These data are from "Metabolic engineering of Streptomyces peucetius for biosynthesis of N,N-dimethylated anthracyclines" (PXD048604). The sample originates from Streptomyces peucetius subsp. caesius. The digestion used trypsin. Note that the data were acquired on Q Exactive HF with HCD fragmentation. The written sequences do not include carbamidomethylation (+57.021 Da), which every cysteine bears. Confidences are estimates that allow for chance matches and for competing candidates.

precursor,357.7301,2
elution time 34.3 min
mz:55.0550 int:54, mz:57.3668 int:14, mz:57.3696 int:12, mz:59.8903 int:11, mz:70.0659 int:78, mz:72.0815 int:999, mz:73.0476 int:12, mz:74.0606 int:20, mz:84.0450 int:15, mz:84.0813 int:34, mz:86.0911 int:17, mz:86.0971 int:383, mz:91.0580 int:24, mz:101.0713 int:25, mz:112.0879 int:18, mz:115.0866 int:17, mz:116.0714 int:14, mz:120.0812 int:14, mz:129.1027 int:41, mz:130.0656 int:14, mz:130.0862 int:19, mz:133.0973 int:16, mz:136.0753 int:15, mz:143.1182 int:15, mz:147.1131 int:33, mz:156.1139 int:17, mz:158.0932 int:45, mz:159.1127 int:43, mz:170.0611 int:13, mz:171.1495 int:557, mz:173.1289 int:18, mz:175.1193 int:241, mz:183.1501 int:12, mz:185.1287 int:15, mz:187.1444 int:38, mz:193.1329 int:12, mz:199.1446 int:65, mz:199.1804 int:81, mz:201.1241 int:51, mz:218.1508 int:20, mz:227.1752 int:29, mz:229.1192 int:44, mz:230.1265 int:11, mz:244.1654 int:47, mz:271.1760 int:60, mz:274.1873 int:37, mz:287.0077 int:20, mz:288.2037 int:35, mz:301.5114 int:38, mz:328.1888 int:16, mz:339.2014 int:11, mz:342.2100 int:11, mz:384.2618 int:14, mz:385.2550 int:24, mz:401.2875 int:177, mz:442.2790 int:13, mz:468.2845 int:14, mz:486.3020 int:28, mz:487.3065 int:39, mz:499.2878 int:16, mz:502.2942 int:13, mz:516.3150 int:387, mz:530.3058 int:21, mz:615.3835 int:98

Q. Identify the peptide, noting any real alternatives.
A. VVLNAAK [fairly confident]

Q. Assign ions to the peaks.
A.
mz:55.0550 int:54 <unknown>, mz:57.3668 int:14 <unknown>, mz:57.3696 int:12 <unknown>, mz:59.8903 int:11 <unknown>, mz:70.0659 int:78 <unknown>, mz:72.0815 int:999 <immonium V>, mz:73.0476 int:12 <unknown>, mz:74.0606 int:20 <unknown>, mz:84.0450 int:15 <unknown>, mz:84.0813 int:34 <immonium K-NH3>, mz:86.0911 int:17 <unknown>, mz:86.0971 int:383 <immonium L/I>, mz:91.0580 int:24 <unknown>, mz:101.0713 int:25 <unknown>, mz:112.0879 int:18 <unknown>, mz:115.0866 int:17 <unknown>, mz:116.0714 int:14 <unknown>, mz:120.0812 int:14 <unknown>, mz:129.1027 int:41 <y(1)-H2O>, mz:130.0656 int:14 <unknown>, mz:130.0862 int:19 <y(1)-NH3>, mz:133.0973 int:16 <unknown>, mz:136.0753 int:15 <unknown>, mz:143.1182 int:15 <unknown>, mz:147.1131 int:33 <y(1)>, mz:156.1139 int:17 <unknown>, mz:158.0932 int:45 <unknown>, mz:159.1127 int:43 <unknown>, mz:170.0611 int:13 <unknown>, mz:171.1495 int:557 <a(2)>, mz:173.1289 int:18 <unknown>, mz:175.1193 int:241 <unknown>, mz:183.1501 int:12 <unknown>, mz:185.1287 int:15 <unknown>, mz:187.1444 int:38 <unknown>, mz:193.1329 int:12 <unknown>, mz:199.1446 int:65 <b(2)>, mz:199.1804 int:81 <unknown>, mz:201.1241 int:51 <y(2)-NH3>, mz:218.1508 int:20 <y(2)>, mz:227.1752 int:29 <unknown>, mz:229.1192 int:44 <unknown>, mz:230.1265 int:11 <unknown>, mz:244.1654 int:47 <unknown>, mz:271.1760 int:60 <y(3)-H2O>, mz:274.1873 int:37 <unknown>, mz:287.0077 int:20 <unknown>, mz:288.2037 int:35 <unknown>, mz:301.5114 int:38 <unknown>, mz:328.1888 int:16 <unknown>, mz:339.2014 int:11 <unknown>, mz:342.2100 int:11 <unknown>, mz:384.2618 int:14 <unknown>, mz:385.2550 int:24 <unknown>, mz:401.2875 int:177 <unknown>, mz:442.2790 int:13 <unknown>, mz:468.2845 int:14 <unknown>, mz:486.3020 int:28 <unknown>, mz:487.3065 int:39 <unknown>, mz:499.2878 int:16 <y(5)-NH3>, mz:502.2942 int:13 <unknown>, mz:516.3150 int:387 <y(5)>, mz:530.3058 int:21 <unknown>, mz:615.3835 int:98 <y(6)>

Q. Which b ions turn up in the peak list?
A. b2.

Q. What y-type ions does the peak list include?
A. y1, y2, y5 and y6.

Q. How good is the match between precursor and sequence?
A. The theoretical m/z is 357.7291, which gives an error of +2.9 ppm.

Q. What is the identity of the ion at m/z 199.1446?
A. The signal at m/z 199.1446 corresponds to b(2), namely the first 2 residues (VV), charge 1+.